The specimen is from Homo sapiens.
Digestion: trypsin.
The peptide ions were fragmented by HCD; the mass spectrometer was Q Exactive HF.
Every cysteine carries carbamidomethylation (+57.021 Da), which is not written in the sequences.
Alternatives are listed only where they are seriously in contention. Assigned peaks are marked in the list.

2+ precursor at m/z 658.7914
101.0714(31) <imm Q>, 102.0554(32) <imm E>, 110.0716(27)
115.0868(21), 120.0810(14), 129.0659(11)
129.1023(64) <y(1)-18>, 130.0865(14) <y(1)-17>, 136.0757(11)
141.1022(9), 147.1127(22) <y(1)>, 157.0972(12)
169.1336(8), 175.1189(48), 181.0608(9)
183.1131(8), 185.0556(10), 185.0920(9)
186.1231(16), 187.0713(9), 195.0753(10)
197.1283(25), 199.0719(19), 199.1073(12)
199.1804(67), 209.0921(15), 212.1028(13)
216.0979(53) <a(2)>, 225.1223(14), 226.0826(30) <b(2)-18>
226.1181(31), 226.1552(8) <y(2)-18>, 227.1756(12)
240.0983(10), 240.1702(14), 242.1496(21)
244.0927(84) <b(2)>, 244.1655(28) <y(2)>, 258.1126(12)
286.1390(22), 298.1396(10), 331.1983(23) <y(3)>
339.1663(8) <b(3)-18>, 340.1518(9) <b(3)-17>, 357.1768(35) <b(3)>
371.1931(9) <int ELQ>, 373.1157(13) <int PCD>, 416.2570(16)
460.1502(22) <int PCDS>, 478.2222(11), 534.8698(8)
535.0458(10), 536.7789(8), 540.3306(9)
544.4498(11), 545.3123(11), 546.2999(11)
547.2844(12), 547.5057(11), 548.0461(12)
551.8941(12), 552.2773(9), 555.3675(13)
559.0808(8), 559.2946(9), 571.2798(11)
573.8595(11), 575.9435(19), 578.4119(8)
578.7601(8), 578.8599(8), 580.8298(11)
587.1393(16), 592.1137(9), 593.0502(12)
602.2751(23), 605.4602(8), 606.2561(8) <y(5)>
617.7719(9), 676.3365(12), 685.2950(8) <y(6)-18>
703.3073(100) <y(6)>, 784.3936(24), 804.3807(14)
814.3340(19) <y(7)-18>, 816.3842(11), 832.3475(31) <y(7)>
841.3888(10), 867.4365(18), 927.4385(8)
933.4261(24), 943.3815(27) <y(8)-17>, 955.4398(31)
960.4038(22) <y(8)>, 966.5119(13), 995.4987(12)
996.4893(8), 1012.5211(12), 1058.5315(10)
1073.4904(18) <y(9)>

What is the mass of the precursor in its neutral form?
1315.568 Da, obtained as 2 × (m/z − 1.00728).

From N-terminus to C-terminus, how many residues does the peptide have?
11 residues.

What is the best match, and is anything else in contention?
#1 NELQEPCDSPK, probability 0.99

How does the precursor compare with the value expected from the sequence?
The theoretical m/z is 658.7930, which gives an error of -2.4 ppm.

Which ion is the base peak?
The annotation at m/z 703.3073 is y(6), which stands for the last 6 residues (PCDSPK), charge 1+.